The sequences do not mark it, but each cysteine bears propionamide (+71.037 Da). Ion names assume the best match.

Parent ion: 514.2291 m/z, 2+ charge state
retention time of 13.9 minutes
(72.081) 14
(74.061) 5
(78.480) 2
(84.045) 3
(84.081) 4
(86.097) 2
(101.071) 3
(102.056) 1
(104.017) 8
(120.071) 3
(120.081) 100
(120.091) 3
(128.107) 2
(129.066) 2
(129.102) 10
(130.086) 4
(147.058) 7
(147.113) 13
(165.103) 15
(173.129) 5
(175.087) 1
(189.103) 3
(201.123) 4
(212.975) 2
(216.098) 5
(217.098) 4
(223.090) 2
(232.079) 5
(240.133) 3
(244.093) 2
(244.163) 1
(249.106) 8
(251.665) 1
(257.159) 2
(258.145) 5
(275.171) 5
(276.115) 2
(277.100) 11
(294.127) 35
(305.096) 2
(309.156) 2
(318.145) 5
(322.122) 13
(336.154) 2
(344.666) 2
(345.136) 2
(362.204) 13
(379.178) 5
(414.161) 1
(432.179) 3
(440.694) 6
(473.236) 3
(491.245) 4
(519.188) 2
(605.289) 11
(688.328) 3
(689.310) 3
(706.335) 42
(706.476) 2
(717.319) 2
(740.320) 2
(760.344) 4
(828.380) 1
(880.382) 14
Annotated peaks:
imm. T 74.06
imm. E-H2O 84.05
imm. K-NH3 84.08
imm. Q 101.07
imm. E 102.06
imm. F 120.08
y1-H2O 129.10
y1-NH3 130.09
y1 147.11
internal-TN 216.10
internal-NE 244.09
y2-H2O 257.16
y2-NH3 258.15
y2 275.17
a2 294.13
b2 322.12
y6-H2O++ 344.67
y3 362.20
y7-NH3++ 432.18
y7++ 440.69
y4-H2O 473.24
y4 491.25
internal-CTNE 519.19
y5 605.29
y6-H2O 688.33
y6-NH3 689.31
y6 706.34
y7 880.38
Potential peptides:
* FCTNESQK | 0.99
Mods: only the fixed ones; Mass error: -0.4 ppm; Explained intensity: 70%; Backbone bonds with an ion: 7 of 7; Neutral mass: 1026.444 Da

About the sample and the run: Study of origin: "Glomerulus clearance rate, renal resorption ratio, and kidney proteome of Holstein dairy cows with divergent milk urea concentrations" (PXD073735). The sample material stems from Bos taurus. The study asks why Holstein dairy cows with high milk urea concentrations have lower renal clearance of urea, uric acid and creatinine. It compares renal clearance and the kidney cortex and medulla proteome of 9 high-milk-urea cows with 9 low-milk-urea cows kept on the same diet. Recorded for this sample: strain: German Holstein; material: kidney cortex and medulla; medium: total mixed ration, 15% crude protein. The peptides come from proteins digested with trypsin. Data were collected on Q Exactive HF.